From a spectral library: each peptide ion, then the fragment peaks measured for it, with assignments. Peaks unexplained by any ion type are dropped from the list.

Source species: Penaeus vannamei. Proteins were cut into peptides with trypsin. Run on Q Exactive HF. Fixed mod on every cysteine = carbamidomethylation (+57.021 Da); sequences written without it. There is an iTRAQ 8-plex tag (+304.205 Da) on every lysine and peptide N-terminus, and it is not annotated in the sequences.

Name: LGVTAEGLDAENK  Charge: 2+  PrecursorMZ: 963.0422
• m/z 305.208 (42) (tag ion)
• m/z 390.297 (19) (a1)
• m/z 418.293 (100) (b1)
• m/z 451.315 (42) (y1)
• m/z 475.315 (64) (b2)
• m/z 546.390 (24) (a3)
• m/z 565.358 (31) (y2)
• m/z 574.384 (51) (b3)
• m/z 675.432 (21) (b4)
• m/z 746.466 (16) (b5)
• m/z 765.437 (32) (y4)
• m/z 875.511 (24) (b6)
• m/z 932.543 (15) (b7)
• m/z 1050.565 (16) (y7)
• m/z 1160.646 (23) (b9)
• m/z 1351.703 (14) (y10)
• m/z 1507.778 (16) (y12)
P(correct): 99%

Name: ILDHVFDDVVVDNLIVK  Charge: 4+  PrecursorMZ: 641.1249
• m/z 110.072 (11) (immonium H)
• m/z 230.077 (6) (DN internal)
• m/z 305.210 (9) (tag ion)
• m/z 329.145 (6) (VDN internal)
• m/z 392.235 (18) (b4 2+)
• m/z 418.293 (9) (b1)
• m/z 441.770 (7) (b5 2+)
• m/z 451.315 (70) (y1)
• m/z 515.306 (7) (b6 2+)
• m/z 550.384 (75) (y2)
• m/z 572.815 (6) (b7 2+)
• m/z 630.331 (100) (b8 2+)
• m/z 646.404 (11) (b3)
• m/z 663.469 (21) (y3)
• m/z 679.866 (74) (b9 2+)
• m/z 729.401 (36) (b10 2+)
• m/z 783.465 (7) (b4)
• m/z 836.449 (17) (b12 2+)
• m/z 882.531 (6) (b5)
• m/z 893.470 (5) (b13 2+)
P(correct): 99%

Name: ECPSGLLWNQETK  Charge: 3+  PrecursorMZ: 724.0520
• m/z 159.092 (100) (immonium W)
• m/z 243.108 (9) (NQ internal)
• m/z 300.172 (6) (LW internal)
• m/z 301.130 (8) (WN internal)
• m/z 305.209 (16) (tag ion)
• m/z 396.232 (8) (y4-H2O 2+)
• m/z 434.252 (25) (b1)
• m/z 451.315 (41) (y1)
• m/z 552.363 (55) (y2)
• m/z 566.286 (7) (a2)
• m/z 594.283 (32) (b2)
• m/z 663.394 (9) (y3-H2O)
• m/z 681.408 (27) (y3)
• m/z 778.366 (6) (b4)
• m/z 792.438 (11) (y4-NH3)
• m/z 809.463 (13) (y4)
• m/z 835.388 (48) (b5)
• m/z 906.486 (9) (y5-NH3)
• m/z 920.476 (20) (a6)
• m/z 923.511 (18) (y5)
• m/z 948.473 (67) (b6)
• m/z 1033.560 (6) (a7)
• m/z 1061.557 (63) (b7)
• m/z 1092.560 (6) (y6-NH3)
• m/z 1109.591 (7) (y6)
• m/z 1247.629 (6) (b8)
P(correct): 99%

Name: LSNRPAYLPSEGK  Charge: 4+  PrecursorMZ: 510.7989
• m/z 102.055 (14) (immonium E)
• m/z 136.076 (23) (immonium Y)
• m/z 157.097 (12) (PS-CO internal)
• m/z 167.081 (8) (PS-H2O internal)
• m/z 185.092 (9) (PS internal)
• m/z 226.161 (5) (y1 2+)
• m/z 254.673 (4) (y2 2+)
• m/z 305.209 (15) (tag ion)
• m/z 388.236 (6) (b4 2+)
• m/z 411.235 (11) (y5 2+)
• m/z 418.295 (10) (b1)
• m/z 451.314 (31) (y1)
• m/z 472.283 (34) (b6 2+)
• m/z 508.337 (45) (y2)
• m/z 553.815 (100) (b7 2+)
• m/z 610.358 (65) (b8 2+)
• m/z 619.372 (6) (b3)
• m/z 637.382 (12) (y3)
• m/z 693.393 (13) (b10-H2O 2+)
• m/z 724.411 (16) (y4)
• m/z 821.467 (5) (y5)
• m/z 1106.623 (6) (b7)
P(correct): 99%